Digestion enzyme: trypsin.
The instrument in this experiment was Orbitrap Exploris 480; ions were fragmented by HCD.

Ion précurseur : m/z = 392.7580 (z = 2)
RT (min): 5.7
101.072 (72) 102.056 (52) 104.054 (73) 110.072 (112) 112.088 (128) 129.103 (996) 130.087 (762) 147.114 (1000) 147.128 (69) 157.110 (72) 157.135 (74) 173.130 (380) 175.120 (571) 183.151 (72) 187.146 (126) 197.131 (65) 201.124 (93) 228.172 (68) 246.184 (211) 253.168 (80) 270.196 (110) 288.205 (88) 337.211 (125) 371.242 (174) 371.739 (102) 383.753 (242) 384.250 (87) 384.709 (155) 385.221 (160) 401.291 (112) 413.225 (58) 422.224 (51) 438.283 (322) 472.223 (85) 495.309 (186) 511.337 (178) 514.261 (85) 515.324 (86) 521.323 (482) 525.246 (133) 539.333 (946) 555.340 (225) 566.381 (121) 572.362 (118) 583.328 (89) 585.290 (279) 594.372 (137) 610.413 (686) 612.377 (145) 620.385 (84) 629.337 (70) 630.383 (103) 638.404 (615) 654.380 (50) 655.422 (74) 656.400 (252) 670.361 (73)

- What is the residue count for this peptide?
  Its length is 7 residues.

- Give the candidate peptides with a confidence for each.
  {"RIPATVK": 0.90}

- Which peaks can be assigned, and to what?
  y1 +K at 147.114 | y2 +V at 246.184 | y5 +PAT at 515.324 | b2 +RI at 270.196 | b4 +PA at 438.283 | b5 +T at 539.333 | b6 +V at 638.404 | y1-H2O at 129.103 | y1-NH3 at 130.087 | y2-H2O at 228.172 | y4-NH3²⁺ at 201.124 | b2-NH3 at 253.168 | b5-H2O at 521.323 | b6-H2O at 620.385 | a5 at 511.337 | p-H2O²⁺ at 383.753 | p-NH3²⁺ at 384.250 | R-NH3 immonium at 112.088

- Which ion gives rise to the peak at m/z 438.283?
  Identity of m/z 438.283: b4 - the first 4 residues (RIPA), charge 1+.

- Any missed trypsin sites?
  1 skipped, after R1.

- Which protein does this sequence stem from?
  Stage 0 sporulation protein A homolog (DEACI_1101, A0A8S0W292), residues 140 to 146.

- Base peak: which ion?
  The peak at m/z 147.114 comes from y1, that is, the last residue (K), charge 1+.